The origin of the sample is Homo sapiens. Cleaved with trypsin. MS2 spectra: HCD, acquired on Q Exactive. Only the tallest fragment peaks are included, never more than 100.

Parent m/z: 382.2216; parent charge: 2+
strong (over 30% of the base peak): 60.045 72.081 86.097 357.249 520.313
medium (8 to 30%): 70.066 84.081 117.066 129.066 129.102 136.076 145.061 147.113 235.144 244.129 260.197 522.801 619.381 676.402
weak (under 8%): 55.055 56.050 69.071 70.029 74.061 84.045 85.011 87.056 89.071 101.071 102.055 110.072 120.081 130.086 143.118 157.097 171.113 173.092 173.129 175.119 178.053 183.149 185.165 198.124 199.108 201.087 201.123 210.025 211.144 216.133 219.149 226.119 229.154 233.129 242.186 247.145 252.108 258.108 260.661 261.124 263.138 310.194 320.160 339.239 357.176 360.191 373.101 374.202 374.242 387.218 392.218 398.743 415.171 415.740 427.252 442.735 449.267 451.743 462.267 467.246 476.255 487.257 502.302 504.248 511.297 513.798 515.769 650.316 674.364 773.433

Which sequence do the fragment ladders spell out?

The precursor's neutral mass is 762.429 Da, given m/z 382.2216 and charge 2+.

y series, reading in from the C-terminus, initial value water plus a proton (19.018):
y1 147.113: +128.095 = K
y2 260.197: +113.084 = L/I
y3 357.249: +97.052 = P
y4 520.313: +163.064 = Y
y5 619.381: +99.068 = V
y6 676.402: +57.021 = G
Delta (MH+ - last y): 87.03 = S

b ions in order from the N-terminus, measured from a proton (1.007):
b2 145.061: +144.054 = a gap that could be G + S
b3 244.129: +99.068 = V
b5 504.248: +260.119 = a gap that could be L/I + M(+15.99), or P + Y
Last b -> MH+ - H2O (whole peptide): 241.18 = a gap that could be K + L/I

Peptide matched to the spectrum: SGVYPLK, computed mass 762.428 Da. These steps cannot tell L from I.

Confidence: 99%
Annotation:
| m/z | ion |
|---|---|
| 60.045 | a1 |
| 70.066 | Imm-P |
| 72.081 | Imm-V |
| 84.081 | Imm-K-NH3 |
| 86.097 | Imm-L/I |
| 117.066 | a2 |
| 129.102 | y1-H2O |
| 130.086 | y1-NH3 |
| 136.076 | Imm-Y |
| 145.061 | b2 |
| 147.113 | y1 |
| 157.097 | int(GV) |
| 183.149 | int(PL-CO) |
| 211.144 | int(PL) |
| 216.133 | a3 |
| 226.119 | b3-H2O |
| 233.129 | int(YP-CO) |
| 235.144 | int(VY-CO) |
| 242.186 | y2-H2O |
| 244.129 | b3 |
| 260.197 | y2 |
| 260.661 | y4++ |
| 261.124 | int(YP) |
| 263.138 | int(VY) |
| 310.194 | y5++ |
| 320.160 | int(GVY) |
| 339.239 | y3-H2O |
| 357.249 | y3 |
| 360.191 | int(VYP) |
| 502.302 | y4-H2O |
| 504.248 | b5 |
| 520.313 | y4 |
| 619.381 | y5 |
| 676.402 | y6 |